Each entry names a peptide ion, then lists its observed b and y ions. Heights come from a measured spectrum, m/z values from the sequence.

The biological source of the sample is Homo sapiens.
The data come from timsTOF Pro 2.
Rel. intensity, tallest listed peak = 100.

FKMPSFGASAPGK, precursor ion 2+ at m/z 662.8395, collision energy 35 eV
276.171 72 b2
301.187 100 y3
407.211 70 b3
459.256 40 y5
587.315 41 y7
734.383 22 y8
821.415 82 y9
918.468 79 y10
1024.492 27 b10
1049.508 79 y11
1177.603 41 y12

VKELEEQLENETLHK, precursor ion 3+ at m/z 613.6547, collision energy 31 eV
228.171 21 b2
284.172 33 y2
314.177 23 y5++
357.213 53 b3
371.198 60 y6++
428.724 30 b7++
435.719 36 y7++
470.297 22 b4
485.266 29 b8++
492.261 31 y8++
498.303 60 y4
599.340 18 b5
606.809 39 b10++
627.346 52 y5
671.330 29 b11++
685.333 5 y11++
728.383 29 b6
741.389 100 y6
741.875 51 y12++
806.397 30 y13++
856.441 41 b7
870.432 63 y7
870.444 56 y14++
969.525 56 b8
983.516 36 y8
1098.568 18 b9
1111.574 33 y9
1369.659 21 y11

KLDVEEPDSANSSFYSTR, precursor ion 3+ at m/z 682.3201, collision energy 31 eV
363.199 42 y3
424.201 64 y7++
456.282 46 b4
481.222 87 y8++
507.243 90 b9++
516.741 31 y9++
526.262 100 y4
542.761 41 b10++
585.324 44 b5
599.783 34 b11++
643.299 62 b12++
666.297 75 y12++
673.330 42 y5
714.367 49 b6
760.349 37 b14++
760.362 28 y6
811.420 29 b7
847.394 58 y7
926.447 37 b8
961.437 67 y8
1013.479 43 b9
1032.474 29 y9
1084.516 43 b10
1119.506 15 y10
1198.559 34 b11
1234.533 25 y11
1285.591 44 b12

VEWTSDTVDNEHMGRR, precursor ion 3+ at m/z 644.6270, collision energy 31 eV
450.217 27 y7++
507.730 33 y8++
607.788 28 y10++
656.341 27 y5
665.302 40 y11++
708.818 27 y12++
718.304 21 b6
759.342 45 y13++
852.381 100 y14++
916.903 19 y15++
918.420 40 b8
1014.453 3 y8

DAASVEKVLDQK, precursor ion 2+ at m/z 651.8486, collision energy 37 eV
187.071 100 b2
258.108 17 b3
275.171 43 y2
345.140 22 b4
390.198 37 y3
503.282 12 y4
573.251 36 b6
602.351 28 y5
730.446 25 y6
800.415 34 b8
859.488 10 y7
913.499 28 b9
958.557 35 y8
1028.526 41 b10
1045.589 30 y9
1116.626 15 y10
1156.584 24 b11

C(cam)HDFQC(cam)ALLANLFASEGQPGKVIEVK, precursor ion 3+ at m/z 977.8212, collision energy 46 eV
246.181 73 y2
516.705 73 b8++
587.376 54 y5
592.338 68 y11++
608.766 56 b10++
665.787 50 b11++
671.372 82 y13++
688.251 67 b5
715.471 56 y6
722.329 48 b12++
772.493 63 y7
848.281 57 b6
869.545 100 y8
874.898 66 b15++
967.930 80 b17++
1007.073 32 y19++
1032.403 62 b8
1042.591 41 y20++
1054.625 27 y10
1122.606 58 y21++
1145.487 25 b9
1183.668 76 y11
1186.636 34 y22++
1216.524 12 b10
1260.170 59 y23++
1270.700 37 y12
1317.683 59 y24++
1330.567 9 b11
1341.737 28 y13
1343.641 49 b24++
1443.651 8 b12

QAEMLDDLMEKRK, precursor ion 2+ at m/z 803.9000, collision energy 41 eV
329.146 97 b3
560.352 100 y4
688.297 74 b6
691.392 85 y5
804.476 51 y6
919.503 36 y7
1034.530 36 y8
1147.614 51 y9
1278.654 44 y10

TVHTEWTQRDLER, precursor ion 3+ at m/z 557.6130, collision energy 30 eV
338.182 28 b3
417.246 39 y3
532.273 41 y4
552.283 56 y8++
568.273 27 b5
616.805 48 y9++
667.328 100 y10++
735.858 47 y11++

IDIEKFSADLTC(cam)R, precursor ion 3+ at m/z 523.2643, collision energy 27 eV
436.197 60 y3
549.274 96 y9++
549.281 96 y4
599.340 20 b5
664.308 32 y5
670.337 100 y11++
727.851 70 y12++
735.345 34 y6
969.446 44 y8
1019.504 17 b9
1226.583 35 y10

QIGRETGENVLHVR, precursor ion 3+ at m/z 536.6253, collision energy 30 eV
274.187 40 y2
411.246 57 y3
436.217 92 b8++
455.272 56 b4
493.239 68 b9++
512.780 55 y9++
524.330 100 y4
542.773 46 b10++
577.302 40 y10++
623.399 43 y5
683.863 95 y12++
717.378 42 b13++
737.442 55 y6
740.405 46 y13++
742.384 41 b7
866.484 35 y7
871.427 41 b8
985.470 25 b9
1024.553 36 y9
1084.538 34 b10
1153.596 30 y10
1197.622 39 b11

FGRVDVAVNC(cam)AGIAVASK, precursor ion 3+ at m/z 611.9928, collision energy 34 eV
234.145 23 y2
305.182 25 y3
337.685 33 b6++
361.198 32 b3
404.250 55 y4
422.737 13 b8++
438.734 32 y9++
460.267 26 b4
475.287 61 y5
479.759 60 b9++
559.774 21 b10++
575.294 44 b5
588.372 37 y6
645.393 92 y7
674.362 65 b6
716.430 58 y8
745.399 100 b7
765.398 3 b15++
844.433 25 b17++
844.468 31 b8
876.461 69 y9
958.510 58 b9
990.504 19 y10
1089.572 44 y11
1118.541 15 b10
1246.600 18 b12

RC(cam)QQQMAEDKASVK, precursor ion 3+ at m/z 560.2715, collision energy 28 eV
324.190 43 y6++
404.250 75 y4
701.315 54 b5
776.415 100 y7
978.492 59 y9
1032.435 64 b8